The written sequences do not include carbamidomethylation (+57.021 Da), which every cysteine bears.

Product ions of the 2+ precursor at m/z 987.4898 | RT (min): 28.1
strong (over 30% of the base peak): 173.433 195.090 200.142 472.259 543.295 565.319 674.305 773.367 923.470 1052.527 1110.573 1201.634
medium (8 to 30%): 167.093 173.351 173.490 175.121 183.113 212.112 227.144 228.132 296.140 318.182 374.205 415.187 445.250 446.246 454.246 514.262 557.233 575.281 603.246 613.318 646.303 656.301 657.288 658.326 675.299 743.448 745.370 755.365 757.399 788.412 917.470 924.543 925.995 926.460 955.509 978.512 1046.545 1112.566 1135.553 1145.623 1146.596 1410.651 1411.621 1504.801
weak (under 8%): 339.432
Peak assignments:
318.182: y4+
472.259: y6+
543.295: y7+
658.326: y8+
757.399: y9+
1201.634: y13+
195.090: b2+
296.140: b3+
674.305: b7+
773.367: b8+
755.365: b8-H2O+
167.093: a2+
646.303: a7+
745.370: a8+
978.512: prec-H2O++
445.250: int(VPTF)
Best candidate: GHTSGYAVPTFVVDAPGGGGK
How sure: probable, 90%
Modifications: none
Elemental formula: C88H132N24O28
Theoretical neutral mass: 1972.9643 Da
Precursor error: +0.4 ppm
Backbone bonds with an ion: 9 of 20
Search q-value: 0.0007
From protein: L-lysine 2,3-aminomutase (kamA, Q8RHX4)
Protein positions: 319-339
Species: Fusobacterium nucleatum
Order taken from the database: G1-H2, S4-A7, P9-V12, P16-G17, G18-K21

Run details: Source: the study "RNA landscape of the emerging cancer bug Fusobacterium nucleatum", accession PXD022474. The biological source of the sample is Fusobacterium nucleatum subsp. nucleatum ATCC 23726. The digest was prepared with trypsin. Instrument: Orbitrap Fusion, HCD.